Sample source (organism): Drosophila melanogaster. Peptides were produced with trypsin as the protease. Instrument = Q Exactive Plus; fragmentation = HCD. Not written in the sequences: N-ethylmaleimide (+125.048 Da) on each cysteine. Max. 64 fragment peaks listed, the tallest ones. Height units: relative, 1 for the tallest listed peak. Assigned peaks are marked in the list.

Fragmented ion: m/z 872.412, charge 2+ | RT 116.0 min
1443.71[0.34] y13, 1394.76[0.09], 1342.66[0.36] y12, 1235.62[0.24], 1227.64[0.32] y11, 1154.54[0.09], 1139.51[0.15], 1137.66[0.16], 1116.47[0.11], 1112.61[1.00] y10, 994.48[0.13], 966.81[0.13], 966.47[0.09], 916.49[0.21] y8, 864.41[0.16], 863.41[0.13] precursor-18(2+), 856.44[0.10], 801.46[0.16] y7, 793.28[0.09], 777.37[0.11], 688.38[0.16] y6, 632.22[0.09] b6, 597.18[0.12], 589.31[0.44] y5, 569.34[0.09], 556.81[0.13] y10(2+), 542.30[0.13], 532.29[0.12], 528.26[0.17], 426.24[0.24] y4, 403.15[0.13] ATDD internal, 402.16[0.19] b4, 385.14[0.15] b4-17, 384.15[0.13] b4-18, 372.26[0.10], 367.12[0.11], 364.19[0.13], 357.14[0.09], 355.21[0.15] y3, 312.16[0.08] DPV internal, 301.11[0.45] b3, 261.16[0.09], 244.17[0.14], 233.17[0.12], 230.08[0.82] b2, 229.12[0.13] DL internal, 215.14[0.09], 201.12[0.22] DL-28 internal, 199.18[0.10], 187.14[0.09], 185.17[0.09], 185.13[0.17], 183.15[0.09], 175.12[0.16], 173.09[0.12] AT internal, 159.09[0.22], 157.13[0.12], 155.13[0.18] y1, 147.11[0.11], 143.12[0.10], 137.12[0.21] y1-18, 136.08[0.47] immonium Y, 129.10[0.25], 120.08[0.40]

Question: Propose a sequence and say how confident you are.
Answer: DNATDDPVDLVYAAEK(+8.01), probability 0.99

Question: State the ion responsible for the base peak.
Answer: Ion: y10. m/z: 1112.61. Corresponds to the last 10 residues (PVDLVYAAEK), charge 1+.

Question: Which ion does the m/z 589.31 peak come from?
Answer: m/z 589.31: y5, the last 5 residues (YAAEK), charge 1+.